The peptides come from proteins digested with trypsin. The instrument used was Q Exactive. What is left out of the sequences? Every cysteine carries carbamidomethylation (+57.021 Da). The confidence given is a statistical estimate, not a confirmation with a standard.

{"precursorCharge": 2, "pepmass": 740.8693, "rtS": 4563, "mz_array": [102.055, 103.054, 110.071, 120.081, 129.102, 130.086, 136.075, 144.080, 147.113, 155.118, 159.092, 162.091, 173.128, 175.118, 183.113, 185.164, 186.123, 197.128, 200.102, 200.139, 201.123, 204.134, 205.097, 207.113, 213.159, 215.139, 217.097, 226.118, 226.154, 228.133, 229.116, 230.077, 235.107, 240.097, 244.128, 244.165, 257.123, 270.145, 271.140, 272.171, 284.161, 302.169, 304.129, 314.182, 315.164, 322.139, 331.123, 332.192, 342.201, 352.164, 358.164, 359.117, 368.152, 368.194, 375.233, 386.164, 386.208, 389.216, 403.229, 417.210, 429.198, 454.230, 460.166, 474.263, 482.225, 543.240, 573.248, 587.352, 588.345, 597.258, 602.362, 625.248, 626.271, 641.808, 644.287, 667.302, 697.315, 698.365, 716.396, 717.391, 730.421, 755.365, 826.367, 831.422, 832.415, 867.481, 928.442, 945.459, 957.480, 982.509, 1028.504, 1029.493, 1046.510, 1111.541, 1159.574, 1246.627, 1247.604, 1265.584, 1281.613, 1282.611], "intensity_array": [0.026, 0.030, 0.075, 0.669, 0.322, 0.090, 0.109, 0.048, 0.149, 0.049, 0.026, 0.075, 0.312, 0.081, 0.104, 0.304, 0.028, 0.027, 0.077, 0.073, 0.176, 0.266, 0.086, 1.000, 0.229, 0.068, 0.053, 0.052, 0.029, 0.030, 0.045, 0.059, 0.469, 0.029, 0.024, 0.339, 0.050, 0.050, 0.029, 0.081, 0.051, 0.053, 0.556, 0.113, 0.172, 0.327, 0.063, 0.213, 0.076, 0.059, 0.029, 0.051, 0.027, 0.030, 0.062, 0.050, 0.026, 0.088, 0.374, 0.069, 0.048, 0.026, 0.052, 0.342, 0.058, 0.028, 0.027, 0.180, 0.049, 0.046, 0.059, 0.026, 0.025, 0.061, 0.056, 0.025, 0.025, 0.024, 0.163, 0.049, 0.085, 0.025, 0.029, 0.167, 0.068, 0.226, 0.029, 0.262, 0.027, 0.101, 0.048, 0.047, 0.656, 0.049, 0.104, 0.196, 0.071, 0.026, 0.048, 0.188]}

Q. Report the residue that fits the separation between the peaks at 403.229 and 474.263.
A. Subtraction gives 71.034, which matches the residue mass of alanine (A) (71.037).

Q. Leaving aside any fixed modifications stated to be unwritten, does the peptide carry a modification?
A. None to report.

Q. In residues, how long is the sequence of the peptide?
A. 14 amino acid residues.

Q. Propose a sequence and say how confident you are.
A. SFSITNDELAAQGK, 0.99

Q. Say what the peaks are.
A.
ion	m/z
imm E	102.055
imm F	120.081
y1-H2O	129.102
y1-NH3	130.086
y1	147.113
int. SI-CO	173.128
int. SI-H2O	183.113
y2-H2O	186.123
int. IT-H2O	197.128
int. AQ	200.102
int. SI	201.123
y2	204.134
a2	207.113
int. IT	215.139
b2-H2O	217.097
int. ND	230.077
b2	235.107
int. AQG	257.123
int. AAQ	271.140
int. SIT-H2O	284.161
int. SIT	302.169
b3-H2O	304.129
y3-H2O	314.182
y3-NH3	315.164
b3	322.139
int. TND	331.123
y3	332.192
int. NDE	359.117
y4-NH3	386.208
y4	403.229
b4-H2O	417.210
int. DELA	429.198
int. TNDE	460.166
y5	474.263
y6	587.352
y7	716.396
y8	831.422
y9-NH3	928.442
y9	945.459
y10-H2O	1028.504
y10-NH3	1029.493
y10	1046.510
y12	1246.627